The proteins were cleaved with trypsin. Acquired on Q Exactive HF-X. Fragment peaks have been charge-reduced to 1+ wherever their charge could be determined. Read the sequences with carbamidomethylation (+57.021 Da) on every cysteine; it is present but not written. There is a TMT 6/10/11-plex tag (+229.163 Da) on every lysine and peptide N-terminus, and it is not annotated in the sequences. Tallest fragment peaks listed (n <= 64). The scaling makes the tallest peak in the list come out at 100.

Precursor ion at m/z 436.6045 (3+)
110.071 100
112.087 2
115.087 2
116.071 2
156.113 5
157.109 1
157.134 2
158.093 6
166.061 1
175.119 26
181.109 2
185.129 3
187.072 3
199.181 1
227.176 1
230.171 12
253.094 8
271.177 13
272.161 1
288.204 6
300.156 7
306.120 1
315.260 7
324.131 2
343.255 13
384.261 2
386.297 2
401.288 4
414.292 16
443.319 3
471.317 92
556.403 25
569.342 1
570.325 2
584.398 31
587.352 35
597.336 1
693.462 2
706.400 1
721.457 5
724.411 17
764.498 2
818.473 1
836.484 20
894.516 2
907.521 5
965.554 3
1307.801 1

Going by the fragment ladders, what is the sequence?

Neutral precursor mass: 1306.792 Da, from m/z 436.6045 at charge 3+.

y ions: C-terminus first, starting mass water plus a proton (19.018):
y1 175.119: +156.101 = R
y2 288.204: +113.085 = L/I
y3 401.288: +113.084 = L/I
y? 587.352: +186.064 = perhaps W, or A + D, or E + G (order unknown)
y? 724.411: +137.059 = H
y? 894.516: +170.105 = perhaps A + V, or G + L/I (order unknown)
y? 965.554: +71.038 = A
Delta (MH+ - last y): 342.24 = L/I with the terminal +229.16

b series, read from the N-terminus, starting from a proton (1.007):
b1 343.255: +342.248 = L/I with the terminal +229.16
b2 414.292: +71.037 = A
b3 471.317: +57.025 = G
b4 584.398: +113.081 = L/I
b5 721.457: +137.059 = H
b6 836.484: +115.027 = D
b7 907.521: +71.037 = A
Subtracting water and the last b ion from MH+: 382.27 = a gap, not read here

Spectrum assigned to LAGLHDAILR (calc. 1306.792 Da). The ladders do not distinguish L from I.

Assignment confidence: 99%
Fragment annotation: y1 (175.119), y2 (288.204), y3 (401.288), y5 (587.352), y6 (724.411), y8 (894.516), y9 (965.554), b1 (343.255), b2 (414.292), b3 (471.317), b4 (584.398), b5 (721.457), b6 (836.484), b7 (907.521), y1-H2O (157.109), y1-NH3 (158.093), y2-NH3 (271.177), y3-NH3 (384.261), y5-H2O (569.342), y5-NH3 (570.325), y6-H2O (706.400), b6-H2O (818.473), a1 (315.260), a2 (386.297), a3 (443.319), a4 (556.403), a5 (693.462), precursor (1307.801), AI-CO internal (157.134), AI internal (185.129), DA internal (187.072), IL-CO internal (199.181), IL internal (227.176), HD internal (253.094), DAI internal (300.156), HDA internal (324.131), imm H (110.071), imm R-NH3 (112.087), cleaved tag (230.171)